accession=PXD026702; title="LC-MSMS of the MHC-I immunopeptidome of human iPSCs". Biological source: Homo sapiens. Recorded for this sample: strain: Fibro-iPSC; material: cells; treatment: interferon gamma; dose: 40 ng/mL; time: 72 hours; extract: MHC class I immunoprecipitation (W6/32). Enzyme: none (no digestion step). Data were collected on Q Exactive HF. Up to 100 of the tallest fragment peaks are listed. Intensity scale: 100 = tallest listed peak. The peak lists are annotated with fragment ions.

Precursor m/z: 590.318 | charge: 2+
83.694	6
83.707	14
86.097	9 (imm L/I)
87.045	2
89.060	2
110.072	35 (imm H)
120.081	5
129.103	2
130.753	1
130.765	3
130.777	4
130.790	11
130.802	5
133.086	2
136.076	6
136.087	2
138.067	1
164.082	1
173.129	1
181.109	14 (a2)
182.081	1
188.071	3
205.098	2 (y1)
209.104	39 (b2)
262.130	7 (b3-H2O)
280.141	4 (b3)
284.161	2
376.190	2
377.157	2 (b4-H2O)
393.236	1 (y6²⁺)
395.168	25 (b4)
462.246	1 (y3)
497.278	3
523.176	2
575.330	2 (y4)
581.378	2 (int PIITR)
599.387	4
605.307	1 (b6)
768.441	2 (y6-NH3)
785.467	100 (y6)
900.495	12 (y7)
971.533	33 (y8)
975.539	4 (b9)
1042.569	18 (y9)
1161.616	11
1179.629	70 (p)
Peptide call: HAADPIITRW
Certainty: confident, 99%
Explained intensity: 80%
From protein: ADP-ribose pyrophosphatase, mitochondrial (NUDT9, Q9BW91)
Position in protein: 169-178
Species: Homo sapiens
Observed mass: 1178.621 Da
Residues the ladder does not order: P5-I6, T8-R9